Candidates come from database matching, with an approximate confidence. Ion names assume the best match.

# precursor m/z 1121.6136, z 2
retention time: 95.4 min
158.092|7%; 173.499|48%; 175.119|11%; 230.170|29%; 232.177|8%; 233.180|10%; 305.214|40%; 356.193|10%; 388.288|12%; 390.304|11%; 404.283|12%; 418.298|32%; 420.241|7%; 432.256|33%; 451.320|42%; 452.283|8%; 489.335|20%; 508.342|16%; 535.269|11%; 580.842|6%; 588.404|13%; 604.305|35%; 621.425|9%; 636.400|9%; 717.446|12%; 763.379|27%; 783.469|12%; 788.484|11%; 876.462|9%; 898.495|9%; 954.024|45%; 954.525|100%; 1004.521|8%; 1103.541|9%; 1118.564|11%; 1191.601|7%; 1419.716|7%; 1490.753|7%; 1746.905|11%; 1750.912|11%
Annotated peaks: 451.320 y1 +K[TMTpro] | 636.400 y3 +GQ | 783.469 y4 +F | 898.495 y5 +D | 420.241 b1 +[TMTpro]-D | 535.269 b2 +D | 763.379 b4 +LD | 876.462 b5 +L | 1004.521 b6 +Q | 1118.564 b7 +N | 305.214 cleaved tag
Peptide matches:
1. [TMTpro]-DDLDLQNLIDFGQK[TMTpro] (prob. 99%)
Monoisotopic mass: 2241.2138 Da | Precursor mass error: -0.5 ppm | Explained intensity: 25% | Cleavages seen: 10 of 13 | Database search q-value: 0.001 | Neutral mass: 2241.213 Da

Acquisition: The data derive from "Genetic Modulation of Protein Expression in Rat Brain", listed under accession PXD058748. The biological source of the sample is Rattus norvegicus. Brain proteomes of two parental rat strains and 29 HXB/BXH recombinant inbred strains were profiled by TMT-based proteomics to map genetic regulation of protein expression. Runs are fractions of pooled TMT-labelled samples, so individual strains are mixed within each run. Experimental condition: material: whole brain. Proteins were digested with trypsin. Spectra from Orbitrap Fusion, fragmentation method HCD.